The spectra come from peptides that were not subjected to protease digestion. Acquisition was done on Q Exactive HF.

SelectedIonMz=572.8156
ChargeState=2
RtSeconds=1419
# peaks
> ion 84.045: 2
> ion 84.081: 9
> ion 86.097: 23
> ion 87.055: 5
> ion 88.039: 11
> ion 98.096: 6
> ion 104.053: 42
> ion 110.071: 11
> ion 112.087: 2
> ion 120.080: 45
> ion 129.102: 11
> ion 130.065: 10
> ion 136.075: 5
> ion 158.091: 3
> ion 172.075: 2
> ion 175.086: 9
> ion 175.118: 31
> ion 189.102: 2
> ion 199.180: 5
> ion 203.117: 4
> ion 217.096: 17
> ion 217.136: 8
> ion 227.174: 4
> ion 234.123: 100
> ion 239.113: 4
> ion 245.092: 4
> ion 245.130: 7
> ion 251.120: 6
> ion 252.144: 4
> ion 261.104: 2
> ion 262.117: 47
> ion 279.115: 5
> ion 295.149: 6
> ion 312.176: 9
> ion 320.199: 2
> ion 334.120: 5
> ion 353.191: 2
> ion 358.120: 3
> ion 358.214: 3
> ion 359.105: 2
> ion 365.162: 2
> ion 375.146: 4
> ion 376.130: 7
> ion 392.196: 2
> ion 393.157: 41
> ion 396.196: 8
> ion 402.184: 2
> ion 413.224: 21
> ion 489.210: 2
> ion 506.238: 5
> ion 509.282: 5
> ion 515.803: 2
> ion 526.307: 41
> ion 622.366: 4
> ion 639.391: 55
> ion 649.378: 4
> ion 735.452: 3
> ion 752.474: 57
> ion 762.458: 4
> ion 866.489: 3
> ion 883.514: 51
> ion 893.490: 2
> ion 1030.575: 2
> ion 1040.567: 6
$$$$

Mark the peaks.
| m/z | ion |
|---|---|
| 175.118 | y1 |
| 312.176 | y2 |
| 413.224 | y3 |
| 526.307 | y4 |
| 639.391 | y5 |
| 320.199 | y5 2+ |
| 752.474 | y6 |
| 883.514 | y7 |
| 1030.575 | y8 |
| 262.117 | b2 |
| 393.157 | b3 |
| 506.238 | b4 |
| 158.091 | y1-NH3 |
| 295.149 | y2-NH3 |
| 396.196 | y3-NH3 |
| 509.282 | y4-NH3 |
| 622.366 | y5-NH3 |
| 735.452 | y6-NH3 |
| 866.489 | y7-NH3 |
| 245.092 | b2-NH3 |
| 375.146 | b3-H2O |
| 376.130 | b3-NH3 |
| 489.210 | b4-NH3 |
| 87.055 | a1 |
| 234.123 | a2 |
| 365.162 | a3 |
| 199.180 | internal LI-CO |
| 217.136 | internal ML-CO |
| 227.174 | internal LI |
| 239.113 | internal TH |
| 245.130 | internal ML |
| 251.120 | internal FM-CO |
| 279.115 | internal FM |
| 358.214 | internal MLI |
| 392.196 | internal FML |
| 86.097 | immonium L/I |
| 104.053 | immonium M |
| 110.071 | immonium H |
| 112.087 | immonium R-NH3 |
| 120.080 | immonium F |

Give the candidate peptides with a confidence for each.
NFMLIITHR
Probability: 90%

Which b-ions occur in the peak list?
b2, b3 and b4.

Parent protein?
FAS-associated factor 1 (FAF1, Q9UNN5), residues 193 to 201.